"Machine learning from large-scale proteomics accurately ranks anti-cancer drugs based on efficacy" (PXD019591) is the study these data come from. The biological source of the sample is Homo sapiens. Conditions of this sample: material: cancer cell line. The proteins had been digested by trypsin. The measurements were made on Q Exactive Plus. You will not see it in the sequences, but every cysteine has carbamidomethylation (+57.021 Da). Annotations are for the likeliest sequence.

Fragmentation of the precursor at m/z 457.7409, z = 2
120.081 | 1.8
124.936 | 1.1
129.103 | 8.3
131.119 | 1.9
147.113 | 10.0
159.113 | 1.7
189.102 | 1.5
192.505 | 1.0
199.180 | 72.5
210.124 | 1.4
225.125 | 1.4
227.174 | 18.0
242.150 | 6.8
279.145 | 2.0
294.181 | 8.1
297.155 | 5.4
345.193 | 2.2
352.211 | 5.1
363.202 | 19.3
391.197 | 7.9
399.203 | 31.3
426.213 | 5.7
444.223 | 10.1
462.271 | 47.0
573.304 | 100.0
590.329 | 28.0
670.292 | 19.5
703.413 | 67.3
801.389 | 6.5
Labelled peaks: 147.113 -> y1 | 294.181 -> y2 | 801.389 -> y6 | 227.174 -> b2 | 129.103 -> y1-H2O | 363.202 -> y3-H3PO4 | 462.271 -> y4-H3PO4 | 590.329 -> y5-H3PO4 | 670.292 -> y5-H2O | 703.413 -> y6-H3PO4 | 352.211 -> y6-H3PO4²⁺ | 199.180 -> a2 | 242.150 -> LQ internal | 120.081 -> immonium F
Plausible peptides:
* ILQVS[Phospho]FK - 0.99
Modified residues: phosphorylation on S5
Calculated monoisotopic mass: 913.4674 Da
Error: -0.2 ppm
Bond coverage: 4 of 6
Protein's organism: Homo sapiens
Neutral mass: 913.467 Da
Order not fixed by the main ion series: Q3-S5